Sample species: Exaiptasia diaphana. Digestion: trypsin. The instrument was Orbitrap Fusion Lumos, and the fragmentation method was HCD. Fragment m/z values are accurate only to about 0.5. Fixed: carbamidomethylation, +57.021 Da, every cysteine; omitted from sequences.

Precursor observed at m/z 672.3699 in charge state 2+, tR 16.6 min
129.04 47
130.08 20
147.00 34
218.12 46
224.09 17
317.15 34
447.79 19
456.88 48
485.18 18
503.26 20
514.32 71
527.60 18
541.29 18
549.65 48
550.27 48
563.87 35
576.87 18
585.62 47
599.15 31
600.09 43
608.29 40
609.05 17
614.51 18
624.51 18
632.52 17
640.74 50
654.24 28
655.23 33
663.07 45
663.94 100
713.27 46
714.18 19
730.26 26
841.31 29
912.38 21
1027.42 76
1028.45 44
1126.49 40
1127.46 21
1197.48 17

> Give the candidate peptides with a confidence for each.
ARNEELKADVAK (prob. 99%)

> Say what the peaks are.
129.04 -> y1-H2O | 147.00 -> y1 | 218.12 -> y2 | 317.15 -> y3 | 447.79 -> b8-H2O^2 | 456.88 -> b8^2 | 485.18 -> y5-H2O | 503.26 -> y5 | 514.32 -> b9^2 | 563.87 -> b10^2 | 600.09 -> b5 | 663.07 -> parent-H2O^2 | 713.27 -> b6 | 714.18 -> b6 M+1 | 841.31 -> b7 | 912.38 -> b8 | 1027.42 -> b9 | 1028.45 -> b9 M+1 | 1126.49 -> b10 | 1127.46 -> b10 M+1 | 1197.48 -> b11

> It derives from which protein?
Uncharacterized protein (A0A913WWE5), residues 2256 to 2267.

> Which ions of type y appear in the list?
y1, y2, y3 and y5.

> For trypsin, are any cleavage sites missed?
2 in total, after R2 and K7.

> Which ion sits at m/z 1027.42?
mz=1027.42; ion=b9; description=the first 9 residues (ARNEELKAD), charge 1+